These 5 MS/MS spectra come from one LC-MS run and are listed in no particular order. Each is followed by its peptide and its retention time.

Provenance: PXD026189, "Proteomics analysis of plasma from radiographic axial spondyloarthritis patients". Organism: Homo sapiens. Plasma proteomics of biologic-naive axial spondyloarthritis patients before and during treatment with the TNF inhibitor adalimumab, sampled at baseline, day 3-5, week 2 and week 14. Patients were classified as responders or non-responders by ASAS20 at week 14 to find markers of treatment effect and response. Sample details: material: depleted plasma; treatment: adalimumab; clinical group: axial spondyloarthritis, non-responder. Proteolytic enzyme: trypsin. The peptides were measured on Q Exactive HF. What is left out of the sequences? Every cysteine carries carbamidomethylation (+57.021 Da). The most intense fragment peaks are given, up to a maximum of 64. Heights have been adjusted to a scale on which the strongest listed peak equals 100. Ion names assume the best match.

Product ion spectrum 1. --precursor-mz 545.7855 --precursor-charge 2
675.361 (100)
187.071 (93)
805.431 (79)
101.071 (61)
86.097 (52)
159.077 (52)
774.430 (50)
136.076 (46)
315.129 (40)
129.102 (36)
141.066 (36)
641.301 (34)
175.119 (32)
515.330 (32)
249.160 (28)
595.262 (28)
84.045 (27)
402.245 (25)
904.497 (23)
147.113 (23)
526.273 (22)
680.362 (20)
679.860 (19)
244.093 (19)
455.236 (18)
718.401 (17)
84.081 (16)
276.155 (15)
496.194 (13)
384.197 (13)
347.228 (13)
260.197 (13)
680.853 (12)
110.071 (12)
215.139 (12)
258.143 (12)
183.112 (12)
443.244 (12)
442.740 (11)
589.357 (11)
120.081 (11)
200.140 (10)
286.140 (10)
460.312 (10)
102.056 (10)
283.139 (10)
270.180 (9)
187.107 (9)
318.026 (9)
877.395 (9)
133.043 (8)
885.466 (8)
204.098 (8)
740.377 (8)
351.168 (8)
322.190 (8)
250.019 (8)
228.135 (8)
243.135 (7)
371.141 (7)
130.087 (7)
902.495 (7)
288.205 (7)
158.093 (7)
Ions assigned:
147.113  y1 +K
260.197  y2 +L
347.228  y3 +S
460.312  y4 +L
589.357  y5 +E
718.401  y6 +E
805.431  y7 +S
904.497  y8 +V
187.071  b2 +GE
286.140  b3 +V
129.102  y1-18
130.087  y1-17
159.077  a2
258.143  a3
84.045  E-18 immonium
84.081  K-17 immonium
86.097  L/I immonium
102.056  E immonium
Best candidate: GEVSEELSLK (0.99)
Retention time: 41.4 min

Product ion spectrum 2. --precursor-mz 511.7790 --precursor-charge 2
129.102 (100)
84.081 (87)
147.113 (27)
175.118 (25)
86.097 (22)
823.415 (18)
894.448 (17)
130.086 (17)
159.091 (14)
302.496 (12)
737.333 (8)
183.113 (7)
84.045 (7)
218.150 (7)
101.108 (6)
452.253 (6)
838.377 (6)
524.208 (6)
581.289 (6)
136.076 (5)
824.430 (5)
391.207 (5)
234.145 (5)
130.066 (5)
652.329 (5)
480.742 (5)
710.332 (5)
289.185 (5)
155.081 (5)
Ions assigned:
147.113  y1 +K
218.150  y2 +A
289.185  y3 +A
452.253  y4 +Y
581.289  y5 +E
710.332  y6 +Q(+0.98)
823.415  y7 +L
894.448  y8 +A
129.102  y1-18
130.086  y1-17
183.113  b2-17
101.108  a1
84.045  E-18 immonium
84.081  K-17 immonium
86.097  L/I immonium
136.076  Y immonium
Best candidate: KALQ(+0.98)EYAAK (0.99)
Retention time: 15.6 min

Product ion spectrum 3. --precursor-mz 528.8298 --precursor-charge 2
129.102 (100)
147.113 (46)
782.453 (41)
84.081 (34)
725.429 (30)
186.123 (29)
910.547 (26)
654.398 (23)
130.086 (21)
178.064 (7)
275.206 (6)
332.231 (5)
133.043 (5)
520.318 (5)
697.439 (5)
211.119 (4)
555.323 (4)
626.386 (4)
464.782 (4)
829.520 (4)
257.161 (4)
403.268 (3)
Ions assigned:
147.113  y1 +K
275.206  y2 +K
332.231  y3 +G
403.268  y4 +A
829.520  y8
555.323  b5
654.398  b6 +V
725.429  b7 +A
782.453  b8 +G
910.547  b9 +K
129.102  y1-18
130.086  y1-17
211.119  b2-17
697.439  a7
520.318  precursor-17^2+
186.123  int. GK
257.161  int. AGK
84.081  K-17 immonium
Best candidate: ARVQ(+0.98)VVAGKK (0.95)
Retention time: 8.0 min

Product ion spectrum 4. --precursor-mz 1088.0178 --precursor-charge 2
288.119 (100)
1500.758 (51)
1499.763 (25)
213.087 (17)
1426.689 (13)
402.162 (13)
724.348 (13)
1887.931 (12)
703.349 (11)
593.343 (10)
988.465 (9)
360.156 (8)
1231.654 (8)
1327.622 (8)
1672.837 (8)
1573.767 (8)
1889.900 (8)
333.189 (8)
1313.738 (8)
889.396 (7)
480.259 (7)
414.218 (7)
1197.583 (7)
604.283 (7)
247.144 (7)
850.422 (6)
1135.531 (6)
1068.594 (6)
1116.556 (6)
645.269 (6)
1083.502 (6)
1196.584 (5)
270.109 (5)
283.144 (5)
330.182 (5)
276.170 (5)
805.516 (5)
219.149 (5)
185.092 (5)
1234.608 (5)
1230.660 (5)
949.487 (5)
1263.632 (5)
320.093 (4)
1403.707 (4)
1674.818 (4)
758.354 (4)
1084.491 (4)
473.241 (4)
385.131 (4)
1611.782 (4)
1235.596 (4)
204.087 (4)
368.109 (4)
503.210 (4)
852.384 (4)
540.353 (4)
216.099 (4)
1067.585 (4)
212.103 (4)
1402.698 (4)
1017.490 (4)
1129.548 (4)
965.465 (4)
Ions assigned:
288.119  y3 +PDG
402.162  y4 +N
503.210  y5 +T
724.348  b6
1083.502  b9 +PFD
1196.584  b10 +L
1327.622  b11 +M
1426.689  b12 +V
1573.767  b13 +F
1672.837  b14 +V
1887.931  b16 +TN
270.109  y3-18
385.131  y4-17
283.144  a2
360.156  int. PFD
414.218  int. KPGM
473.241  int. PFDL
604.283  int. PFDLM
645.269  int. PGMPFD
703.349  int. PFDLMV
1197.583  b10 13C
Best candidate: YFKPGMPFDLMVFVTNPDG (0.99)
Retention time: 89.7 min

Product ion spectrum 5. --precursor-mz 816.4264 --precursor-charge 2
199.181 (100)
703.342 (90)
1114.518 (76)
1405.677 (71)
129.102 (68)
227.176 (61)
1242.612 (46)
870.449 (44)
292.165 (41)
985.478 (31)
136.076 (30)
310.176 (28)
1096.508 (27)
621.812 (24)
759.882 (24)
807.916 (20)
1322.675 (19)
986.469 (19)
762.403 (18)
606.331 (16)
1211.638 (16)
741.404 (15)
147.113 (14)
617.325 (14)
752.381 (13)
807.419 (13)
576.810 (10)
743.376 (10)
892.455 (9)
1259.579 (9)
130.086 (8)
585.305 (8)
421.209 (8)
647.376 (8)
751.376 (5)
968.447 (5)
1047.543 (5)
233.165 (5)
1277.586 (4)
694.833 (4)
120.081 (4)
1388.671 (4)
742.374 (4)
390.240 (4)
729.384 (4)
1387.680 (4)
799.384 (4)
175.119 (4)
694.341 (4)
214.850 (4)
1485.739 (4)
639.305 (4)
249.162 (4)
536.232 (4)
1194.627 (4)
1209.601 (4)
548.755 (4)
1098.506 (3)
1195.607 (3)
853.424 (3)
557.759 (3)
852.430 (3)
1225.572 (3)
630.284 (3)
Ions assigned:
147.113  y1 +K
310.176  y2 +Y
585.305  y4 +FQ
741.404  y5 +R
870.449  y6 +E
985.478  y7 +N(+0.98)
1114.518  y8 +E
557.759  y8^2+
1242.612  y9 +K
621.812  y9^2+
1405.677  y10 +Y
703.342  y10^2+
759.882  y11^2+ +I
227.176  b2 +II
390.240  b3 +Y
647.376  b5 +KE
762.403  b6 +N(+0.98)
1047.543  b8 +ER
1194.627  b9 +F
1322.675  b10 +Q
1485.739  b11 +Y
743.376  b11^2+
129.102  y1-18
130.086  y1-17
292.165  y2-18
421.209  y3-17
852.430  y6-18
853.424  y6-17
968.447  y7-17
1096.508  y8-18
548.755  y8-18^2+
1225.572  y9-17
1387.680  y10-18
694.341  y10-18^2+
694.833  y10-17^2+
751.376  y11-17^2+
199.181  a2
807.419  precursor-18^2+
807.916  precursor-17^2+
536.232  int. YKEN(+0.98)
120.081  F immonium
136.076  Y immonium
Best candidate: IIYKEN(+0.98)ERFQYK (0.99)
Retention time: 30.2 min